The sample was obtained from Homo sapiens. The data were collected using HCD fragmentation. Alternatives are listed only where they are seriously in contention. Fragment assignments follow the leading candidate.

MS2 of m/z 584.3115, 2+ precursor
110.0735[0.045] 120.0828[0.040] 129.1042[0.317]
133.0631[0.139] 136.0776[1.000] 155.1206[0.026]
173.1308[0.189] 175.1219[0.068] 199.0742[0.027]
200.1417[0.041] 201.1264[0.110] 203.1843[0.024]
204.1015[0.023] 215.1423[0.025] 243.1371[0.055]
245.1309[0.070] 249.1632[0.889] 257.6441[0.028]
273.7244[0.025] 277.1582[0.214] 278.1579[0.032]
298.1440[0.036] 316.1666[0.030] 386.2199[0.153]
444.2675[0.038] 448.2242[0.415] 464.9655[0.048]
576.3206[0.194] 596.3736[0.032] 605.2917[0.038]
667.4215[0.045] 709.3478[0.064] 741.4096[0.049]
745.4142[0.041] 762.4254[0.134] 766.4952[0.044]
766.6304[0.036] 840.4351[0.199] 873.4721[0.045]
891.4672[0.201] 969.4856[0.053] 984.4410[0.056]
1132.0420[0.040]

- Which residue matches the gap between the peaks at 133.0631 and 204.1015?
  The two peaks differ by 71.0384; this matches alanine (A), residue mass 71.0371.

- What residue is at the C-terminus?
  The residue is asparagine (N).

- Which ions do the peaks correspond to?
  120.08	imm(F)
133.06	y1
136.08	imm(Y)
204.10	y2
215.14	internal-LE-CO
243.14	internal-LE
245.13	internal-PF
249.16	a2
277.16	b2
444.27	internal-KPFA
448.22	y4
576.32	y5
762.43	y7
891.47	y8

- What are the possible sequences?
  YLESVKPFAN, secure, 99%

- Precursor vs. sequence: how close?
  The expected m/z is 584.3059, making the error +9.6 ppm.

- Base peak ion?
  m/z 136.0776 is imm(Y): the immonium ion of tyrosine.

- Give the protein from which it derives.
  Peroxisomal carnitine O-octanoyltransferase (CROT, Q9UKG9), residues 35 to 44.